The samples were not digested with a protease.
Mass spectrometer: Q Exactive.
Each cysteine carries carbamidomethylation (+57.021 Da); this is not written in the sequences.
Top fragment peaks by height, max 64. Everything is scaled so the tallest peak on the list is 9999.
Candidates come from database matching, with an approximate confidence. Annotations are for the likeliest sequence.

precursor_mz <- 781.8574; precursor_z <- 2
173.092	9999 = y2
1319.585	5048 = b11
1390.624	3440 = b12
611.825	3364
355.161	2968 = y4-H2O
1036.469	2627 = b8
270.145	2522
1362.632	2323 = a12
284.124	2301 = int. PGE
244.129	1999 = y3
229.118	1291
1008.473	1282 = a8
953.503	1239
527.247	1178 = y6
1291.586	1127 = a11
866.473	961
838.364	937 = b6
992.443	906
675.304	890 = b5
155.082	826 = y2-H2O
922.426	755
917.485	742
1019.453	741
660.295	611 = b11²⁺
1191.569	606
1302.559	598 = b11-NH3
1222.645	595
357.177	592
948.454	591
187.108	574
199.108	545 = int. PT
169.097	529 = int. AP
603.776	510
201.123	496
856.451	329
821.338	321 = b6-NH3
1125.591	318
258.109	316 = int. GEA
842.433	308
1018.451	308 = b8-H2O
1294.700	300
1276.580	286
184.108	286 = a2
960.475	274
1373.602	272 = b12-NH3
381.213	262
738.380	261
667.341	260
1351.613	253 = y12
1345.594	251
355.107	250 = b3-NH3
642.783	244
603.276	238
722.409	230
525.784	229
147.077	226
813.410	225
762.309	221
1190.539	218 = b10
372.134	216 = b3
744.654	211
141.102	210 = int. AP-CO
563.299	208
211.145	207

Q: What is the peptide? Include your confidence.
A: NPCFRYPTPGEAPG [0.99]

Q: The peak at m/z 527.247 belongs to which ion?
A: m/z 527.247 is due to y6, that is, the last 6 residues (PGEAPG), charge 1+.